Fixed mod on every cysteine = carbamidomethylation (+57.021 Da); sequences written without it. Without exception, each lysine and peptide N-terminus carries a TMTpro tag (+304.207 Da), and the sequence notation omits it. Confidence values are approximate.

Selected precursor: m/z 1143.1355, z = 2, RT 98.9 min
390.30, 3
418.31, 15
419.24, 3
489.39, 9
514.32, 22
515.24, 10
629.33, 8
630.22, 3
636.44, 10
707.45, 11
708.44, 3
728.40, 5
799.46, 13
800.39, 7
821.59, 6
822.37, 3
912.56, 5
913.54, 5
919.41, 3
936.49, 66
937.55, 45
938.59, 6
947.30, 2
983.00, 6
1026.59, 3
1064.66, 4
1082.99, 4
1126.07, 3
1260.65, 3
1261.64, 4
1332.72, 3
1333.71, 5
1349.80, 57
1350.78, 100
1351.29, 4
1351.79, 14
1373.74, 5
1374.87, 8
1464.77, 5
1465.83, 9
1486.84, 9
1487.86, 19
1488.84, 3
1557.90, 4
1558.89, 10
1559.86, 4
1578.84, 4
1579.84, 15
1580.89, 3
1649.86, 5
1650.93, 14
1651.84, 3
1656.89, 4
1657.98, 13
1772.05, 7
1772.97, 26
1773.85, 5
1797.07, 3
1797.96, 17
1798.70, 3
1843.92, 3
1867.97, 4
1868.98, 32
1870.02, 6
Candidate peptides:
#1 IAFANDPLNLIAVDAGPNR 99%
Modifications: only the fixed ones
Molecular formula: C96[13C]7H166N26[15N]2O30
Calculated mass: 2284.2500 Da
Error: +2.8 ppm
Cleavages seen: 12 of 18
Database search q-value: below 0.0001
Protein match: GmrSD restriction endonucleases C-terminal domain-containing protein (KY5_3305c, A0A291QA12)
Protein positions: 152-170
Order not shown by the fragments: P7-N9, A15-R19
Labelled peaks:
514.32	y5
629.33	y6
728.40	y7
799.46	y8
912.56	y9
1349.80	y13
1464.77	y14
1578.84	y15
1649.86	y16
1797.07	y17
1867.97	y18
418.31	b1
489.39	b2
636.44	b3
707.45	b4
821.59	b5
936.49	b6
1260.65	b9
1373.74	b10
1486.84	b11
1557.90	b12
1656.89	b13
1772.05	b14
1332.72	y13-NH3
919.41	b6-NH3
390.30	a1
419.24	b1 13C
515.24	y5 13C
630.22	y6 13C
708.44	b4 13C
800.39	y8 13C
937.55	b6 13C

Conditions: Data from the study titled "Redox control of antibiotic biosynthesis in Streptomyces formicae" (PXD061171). Species: Streptomyces formicae. Sample conditions: material: whole-cell biomass; medium: SFM agar; time: 5 days growth. The protease here was trypsin. Instrument: Orbitrap Eclipse (fragmentation by CID). Fragment m/z values are accurate only to about 0.5.